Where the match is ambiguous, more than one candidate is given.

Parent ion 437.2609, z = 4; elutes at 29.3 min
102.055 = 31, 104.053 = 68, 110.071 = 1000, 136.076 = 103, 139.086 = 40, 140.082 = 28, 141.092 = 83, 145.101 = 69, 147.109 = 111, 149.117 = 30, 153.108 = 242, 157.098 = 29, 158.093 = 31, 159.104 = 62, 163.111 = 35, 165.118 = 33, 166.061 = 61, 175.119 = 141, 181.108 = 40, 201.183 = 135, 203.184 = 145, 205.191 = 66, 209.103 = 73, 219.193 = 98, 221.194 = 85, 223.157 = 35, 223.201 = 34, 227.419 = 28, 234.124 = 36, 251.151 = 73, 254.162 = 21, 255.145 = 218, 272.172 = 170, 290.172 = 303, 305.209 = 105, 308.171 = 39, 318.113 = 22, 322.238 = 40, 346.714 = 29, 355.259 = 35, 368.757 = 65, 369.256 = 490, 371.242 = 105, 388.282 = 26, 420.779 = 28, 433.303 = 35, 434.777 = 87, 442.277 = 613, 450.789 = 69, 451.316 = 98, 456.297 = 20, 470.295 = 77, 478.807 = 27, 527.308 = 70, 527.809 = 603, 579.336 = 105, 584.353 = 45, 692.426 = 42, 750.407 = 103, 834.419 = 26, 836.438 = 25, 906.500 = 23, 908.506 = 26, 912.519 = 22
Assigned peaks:
  175.12 y1 +R
  272.17 y2 +P
  371.24 y3 +V
  442.28 y4 +A
  579.34 y5 +H
  290.17 y5++
  692.43 y6 +L
  346.71 y6++
  369.26 b1++ +[+304.2054]-K[+304.2054]
  434.78 b2++ +M
  470.30 b3++ +A
  527.81 b4++ +D
  584.35 b5++ +L
  158.09 y1-NH3
  254.16 y2-H2O
  255.15 y2-NH3
  181.11 internal HA-CO
  209.10 internal HA
  223.16 internal LH-CO
  251.15 internal LH
  308.17 internal HAV
  318.11 internal MAD
  104.05 immonium M
  110.07 immonium H
Peptide matches: {"[+304.2054]-K[+304.2054]MADLHAVPR": "high, 99%"}
Formula: C63[13C]14H132N22[15N]2O19S | Calculated monoisotopic mass: 1745.0232 Da | Intensity explained: 65% | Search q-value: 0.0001 | Species: Capra hircus | Observed mass: 1745.014 Da | Order not shown by the fragments: none

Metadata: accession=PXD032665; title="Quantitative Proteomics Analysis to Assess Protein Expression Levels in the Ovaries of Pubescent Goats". In terms of species, the sample is from Capra hircus. Sample conditions: strain: Anhui white goat; material: ovary; itraq mix: prepubertal and pubertal ovaries. Digestion of the proteins employed trypsin. Acquisition was done on Q Exactive HF.